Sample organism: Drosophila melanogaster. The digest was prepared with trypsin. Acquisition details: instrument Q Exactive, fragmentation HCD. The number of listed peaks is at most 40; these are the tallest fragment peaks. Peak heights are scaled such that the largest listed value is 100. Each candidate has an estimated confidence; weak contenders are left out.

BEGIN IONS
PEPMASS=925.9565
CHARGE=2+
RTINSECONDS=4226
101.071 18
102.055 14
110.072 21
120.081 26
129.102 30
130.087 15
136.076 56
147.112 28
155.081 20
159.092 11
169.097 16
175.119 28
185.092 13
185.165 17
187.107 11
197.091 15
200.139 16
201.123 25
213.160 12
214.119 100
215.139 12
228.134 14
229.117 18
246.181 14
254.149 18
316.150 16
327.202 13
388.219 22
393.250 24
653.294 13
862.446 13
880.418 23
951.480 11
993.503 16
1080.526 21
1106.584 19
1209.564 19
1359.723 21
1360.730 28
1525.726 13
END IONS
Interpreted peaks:
101.071	Q immonium
102.055	E immonium
120.081	F immonium
129.102	y1-H2O+
130.087	y1-NH3+
147.112	y1+
197.091	b2-NH3+
214.119	b2+
246.181	y2+
316.150	internal-LSD
327.202	b3+
393.250	y3+
951.480	y8+
1080.526	y9+
1209.564	y10+
Candidates, best first:
  VNLSDLEEDDSQIFVK | confident
PTMs: none; Intensity explained: 43%; Cleavages seen: 8 of 15; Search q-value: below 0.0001; From protein: LD22662p (SNF4Agamma, Q9VDD2); Taxon: Drosophila melanogaster; Measured neutral mass: 1849.898 Da; Order taken from the database: V1-N2, S4-L6, D9-I13